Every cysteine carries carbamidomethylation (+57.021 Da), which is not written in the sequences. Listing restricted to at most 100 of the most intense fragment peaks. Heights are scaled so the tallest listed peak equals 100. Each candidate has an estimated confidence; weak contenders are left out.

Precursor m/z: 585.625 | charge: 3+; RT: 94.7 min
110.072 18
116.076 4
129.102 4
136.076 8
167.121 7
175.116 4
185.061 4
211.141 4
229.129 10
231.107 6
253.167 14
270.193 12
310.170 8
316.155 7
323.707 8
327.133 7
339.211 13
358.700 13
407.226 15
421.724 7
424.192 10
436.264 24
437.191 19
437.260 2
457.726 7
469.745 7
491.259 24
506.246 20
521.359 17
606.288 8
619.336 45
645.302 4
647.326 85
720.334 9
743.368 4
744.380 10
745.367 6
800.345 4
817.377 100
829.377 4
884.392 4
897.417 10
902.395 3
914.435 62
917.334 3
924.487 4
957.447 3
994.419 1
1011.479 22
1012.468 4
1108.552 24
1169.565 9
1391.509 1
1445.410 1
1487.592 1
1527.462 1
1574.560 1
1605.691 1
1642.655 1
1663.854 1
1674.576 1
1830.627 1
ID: LRS[Phospho]PLPPPPNDSASAR [99%]
Bond coverage: 10 of 15 | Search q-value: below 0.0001 | Precursor neutral mass: 1753.853 Da | Order taken from the database: L1-R2, P4-L5, S12-A15
Peak identities:
175.12,y1
491.26,y5
606.29,y6
720.33,y7
817.38,y8
914.44,y9
457.73,y9^2+
1011.48,y10
506.25,y10^2+
1108.55,y11
270.19,b2
437.19,b3
647.33,b5
744.38,b6
469.75,b8^2+
229.13,y2-17
800.35,y8-17
897.42,y9-17
253.17,b2-17
339.21,b3-98
436.26,b4-98
323.71,b6-98^2+
619.34,a5

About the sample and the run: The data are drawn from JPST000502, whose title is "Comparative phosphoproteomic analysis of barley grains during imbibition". The sample: organism: Hordeum vulgare; strain: Golden Promise; material: embryo; extract: phosphopeptide enrichment (HAMMOC, titania). Proteins were subjected to digestion with trypsin. Instrument | TripleTOF 5600.